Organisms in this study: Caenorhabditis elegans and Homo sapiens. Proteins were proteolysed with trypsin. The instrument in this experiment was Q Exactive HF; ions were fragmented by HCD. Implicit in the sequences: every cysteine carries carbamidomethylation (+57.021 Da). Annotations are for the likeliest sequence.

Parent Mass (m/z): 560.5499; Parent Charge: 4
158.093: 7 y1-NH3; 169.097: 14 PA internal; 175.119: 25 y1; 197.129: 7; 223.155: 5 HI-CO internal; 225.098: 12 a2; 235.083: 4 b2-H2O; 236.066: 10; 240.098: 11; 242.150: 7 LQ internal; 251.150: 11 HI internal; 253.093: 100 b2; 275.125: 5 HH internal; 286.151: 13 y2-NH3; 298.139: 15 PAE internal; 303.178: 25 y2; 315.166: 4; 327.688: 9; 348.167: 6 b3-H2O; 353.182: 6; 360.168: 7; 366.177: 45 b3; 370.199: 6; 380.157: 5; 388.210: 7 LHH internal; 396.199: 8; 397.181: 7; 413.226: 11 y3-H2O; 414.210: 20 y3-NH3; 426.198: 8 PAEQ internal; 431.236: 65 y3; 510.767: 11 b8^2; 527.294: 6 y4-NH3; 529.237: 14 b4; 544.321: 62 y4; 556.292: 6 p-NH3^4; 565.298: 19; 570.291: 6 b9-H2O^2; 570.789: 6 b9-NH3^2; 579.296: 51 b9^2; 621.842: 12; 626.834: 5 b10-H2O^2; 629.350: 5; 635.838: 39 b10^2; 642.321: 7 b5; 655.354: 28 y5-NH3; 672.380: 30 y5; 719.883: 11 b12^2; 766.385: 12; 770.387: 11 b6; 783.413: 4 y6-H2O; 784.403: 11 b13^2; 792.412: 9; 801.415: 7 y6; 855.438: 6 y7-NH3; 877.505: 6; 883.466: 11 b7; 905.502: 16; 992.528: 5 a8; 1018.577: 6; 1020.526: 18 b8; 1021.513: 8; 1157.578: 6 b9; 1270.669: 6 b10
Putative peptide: DHIYLQLHHLPAEQLQQR (almost certain, 99%)
Formula: C100H155N31O28
Precursor mass error: +2.1 ppm
Bond coverage: 15 of 17
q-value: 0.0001
Precursor neutral mass: 2238.170 Da